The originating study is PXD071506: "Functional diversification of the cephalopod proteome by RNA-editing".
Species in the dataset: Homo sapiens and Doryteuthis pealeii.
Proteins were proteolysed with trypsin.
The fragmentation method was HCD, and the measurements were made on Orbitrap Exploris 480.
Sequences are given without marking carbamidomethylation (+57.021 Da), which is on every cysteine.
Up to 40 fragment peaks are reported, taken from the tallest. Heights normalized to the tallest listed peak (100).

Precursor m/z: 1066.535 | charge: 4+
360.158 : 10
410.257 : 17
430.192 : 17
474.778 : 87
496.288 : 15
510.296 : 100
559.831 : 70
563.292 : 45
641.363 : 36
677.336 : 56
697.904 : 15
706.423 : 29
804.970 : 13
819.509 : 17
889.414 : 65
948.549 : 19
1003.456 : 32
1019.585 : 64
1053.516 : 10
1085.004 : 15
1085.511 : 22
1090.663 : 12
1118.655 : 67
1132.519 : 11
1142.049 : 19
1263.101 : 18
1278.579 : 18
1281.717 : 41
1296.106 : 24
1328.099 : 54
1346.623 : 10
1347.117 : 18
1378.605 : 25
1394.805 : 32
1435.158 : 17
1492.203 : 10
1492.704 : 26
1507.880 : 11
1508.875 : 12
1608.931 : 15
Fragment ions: 563.29 y4 | 677.34 y5 | 889.41 y7 | 1003.46 y8 | 1278.58 y10 | 1328.10 y22^2 | 1378.61 y23^2 | 1435.16 y24^2 | 496.29 b4 | 706.42 b6 | 819.51 b7 | 410.26 b7^2 | 948.55 b8 | 474.78 b8^2 | 1019.59 b9 | 510.30 b9^2 | 1118.66 b10 | 559.83 b10^2 | 1281.72 b11 | 641.36 b11^2 | 1394.81 b12 | 697.90 b12^2 | 1507.88 b13 | 1608.93 b14 | 804.97 b14^2 | 1346.62 y23-64^2 | 1090.66 a10 | 1347.12 y23-64^2 13C | 1508.88 b13 13C
Best hit: REPLPLLEAVYLITPTEESVKCLM(+15.99)ADFQNPDNPQYR
Match confidence: 0.90
Modifications: oxidation on M24 | Formula: C189H296N48O60S2 | Intensity explained: 85% | Bonds covered: 15 of 35 | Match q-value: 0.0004 | Precursor neutral mass: 4262.111 Da | Order not shown by the fragments: R1-L4, P5-L6, P15-D26, F27-Q28, P30-D31, P33-R36